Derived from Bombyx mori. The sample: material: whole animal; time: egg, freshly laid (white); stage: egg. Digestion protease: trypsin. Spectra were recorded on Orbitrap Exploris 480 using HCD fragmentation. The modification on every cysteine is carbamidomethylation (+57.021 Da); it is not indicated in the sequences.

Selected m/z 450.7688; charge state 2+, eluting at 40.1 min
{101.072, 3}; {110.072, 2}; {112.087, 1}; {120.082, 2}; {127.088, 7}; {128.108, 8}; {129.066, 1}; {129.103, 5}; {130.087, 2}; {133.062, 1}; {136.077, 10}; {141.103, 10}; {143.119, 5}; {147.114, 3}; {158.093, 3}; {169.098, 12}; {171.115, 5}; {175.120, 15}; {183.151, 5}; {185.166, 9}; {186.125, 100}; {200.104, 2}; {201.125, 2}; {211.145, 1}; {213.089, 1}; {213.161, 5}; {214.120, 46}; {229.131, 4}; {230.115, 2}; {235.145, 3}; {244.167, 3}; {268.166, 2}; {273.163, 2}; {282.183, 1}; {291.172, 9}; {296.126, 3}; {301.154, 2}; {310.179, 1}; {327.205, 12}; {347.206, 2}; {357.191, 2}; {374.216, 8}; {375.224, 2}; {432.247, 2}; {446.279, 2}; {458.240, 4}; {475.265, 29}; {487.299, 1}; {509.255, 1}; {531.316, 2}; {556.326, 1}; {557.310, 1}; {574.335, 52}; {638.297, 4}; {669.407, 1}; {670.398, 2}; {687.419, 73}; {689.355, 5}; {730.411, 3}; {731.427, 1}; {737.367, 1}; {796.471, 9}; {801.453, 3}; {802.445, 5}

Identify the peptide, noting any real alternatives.
#1 NVIVTGAAR, very strong

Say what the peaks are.
175.12 is y1; 374.22 is y4; 475.27 is y5; 574.34 is y6; 687.42 is y7; 214.12 is b2; 327.21 is b3; 158.09 is y1-NH3; 229.13 is y2-NH3; 357.19 is y4-NH3; 458.24 is y5-NH3; 556.33 is y6-H2O; 557.31 is y6-NH3; 669.41 is y7-H2O; 670.40 is y7-NH3; 310.18 is b3-NH3; 186.13 is a2; 101.07 is internal GA-CO; 129.07 is internal GA; 185.17 is internal VI-CO; 200.10 is internal GAA; 201.13 is internal VT; 213.16 is internal VI; 230.12 is internal TGA; 301.15 is internal TGAA; 112.09 is imm R-NH3

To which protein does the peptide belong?
15-hydroxyprostaglandin dehydrogenase [NAD(+)]-like (101737635, A0A8R2ALI3), residues 30 to 38; it is shared, with other genes numbering 3.

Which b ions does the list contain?
b2 and b3.

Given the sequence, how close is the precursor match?
+4.6 ppm, based on a calculated m/z of 450.7667.